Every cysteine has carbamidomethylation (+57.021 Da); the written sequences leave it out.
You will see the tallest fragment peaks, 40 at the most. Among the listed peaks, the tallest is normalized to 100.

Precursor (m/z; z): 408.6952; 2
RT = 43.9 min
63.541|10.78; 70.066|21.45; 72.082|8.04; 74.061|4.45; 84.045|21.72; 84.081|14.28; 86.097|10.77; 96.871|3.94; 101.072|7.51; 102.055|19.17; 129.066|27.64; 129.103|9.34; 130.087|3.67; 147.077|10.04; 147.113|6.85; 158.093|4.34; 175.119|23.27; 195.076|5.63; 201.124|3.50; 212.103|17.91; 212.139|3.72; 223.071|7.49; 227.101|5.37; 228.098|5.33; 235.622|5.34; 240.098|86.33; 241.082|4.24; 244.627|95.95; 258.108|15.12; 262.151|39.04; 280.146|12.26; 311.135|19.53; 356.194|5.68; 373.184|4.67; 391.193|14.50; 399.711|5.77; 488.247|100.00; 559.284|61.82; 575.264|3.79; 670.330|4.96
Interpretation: EQAPESR [99%]
Mass error: -1.8 ppm
Share of listed intensity explained: 76%
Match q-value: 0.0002
Measured neutral mass: 815.376 Da
Interpreted peaks:
  175.12 y1
  262.15 y2
  391.19 y3
  488.25 y4
  244.63 y4^2
  559.28 y5
  280.15 y5^2
  258.11 b2
  158.09 y1-NH3
  373.18 y3-H2O
  235.62 y4-H2O^2
  240.10 b2-H2O
  241.08 b2-NH3
  311.14 b3-H2O
  102.06 a1
  227.10 internal PE
  70.07 imm(P)
  84.05 imm(E-H2O)
  101.07 imm(Q)

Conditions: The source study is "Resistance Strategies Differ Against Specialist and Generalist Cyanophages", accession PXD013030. Sample conditions: organism: Synechococcus; treatment: cyanophage infection. Enzyme: trypsin. Acquired on Q Exactive with HCD.